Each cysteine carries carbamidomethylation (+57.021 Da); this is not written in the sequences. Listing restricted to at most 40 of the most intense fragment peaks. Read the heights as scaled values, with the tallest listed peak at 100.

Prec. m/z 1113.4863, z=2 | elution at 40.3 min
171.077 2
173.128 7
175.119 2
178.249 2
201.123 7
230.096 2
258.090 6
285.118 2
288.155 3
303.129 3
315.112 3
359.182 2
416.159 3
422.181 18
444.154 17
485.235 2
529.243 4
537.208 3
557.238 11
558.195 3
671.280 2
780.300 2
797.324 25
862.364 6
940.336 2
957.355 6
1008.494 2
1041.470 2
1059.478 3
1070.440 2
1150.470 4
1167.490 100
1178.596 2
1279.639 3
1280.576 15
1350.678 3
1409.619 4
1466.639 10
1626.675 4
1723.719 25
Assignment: TVSTNPCGEIPLCPYDSCR [99%]
Precursor error: +1.3 ppm
Matched intensity: 91%
Neutral mass: 2224.958 Da
Residues the ladder does not order: T1-V2, T4-N5, P14-Y15, S17-C18
Labelled peaks:
1167.490 → y9
797.324 → y6
1723.719 → y14
422.181 → y3
444.154 → internal-PCGE
1280.576 → y10
557.238 → internal-PCGEI
1466.639 → y12
173.128 → a2
201.123 → b2
957.355 → y7
258.090 → internal-PC
862.364 → y14++
1626.675 → y13
1409.619 → y11
1150.470 → y9-NH3
303.129 → internal-STN
537.208 → y4
1059.478 → b10
315.112 → internal-PCG
288.155 → b3
285.118 → internal-STN-H2O
485.235 → b5-H2O
780.300 → y6-NH3
175.119 → y1
1070.440 → y8
1041.470 → b10-H2O
230.096 → internal-PC-CO
940.336 → y7-NH3

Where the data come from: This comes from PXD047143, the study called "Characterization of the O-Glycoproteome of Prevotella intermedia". Taxon: Prevotella intermedia ATCC 25611 = DSM 20706. The proteins were cleaved with trypsin. Spectra from Orbitrap Fusion Lumos.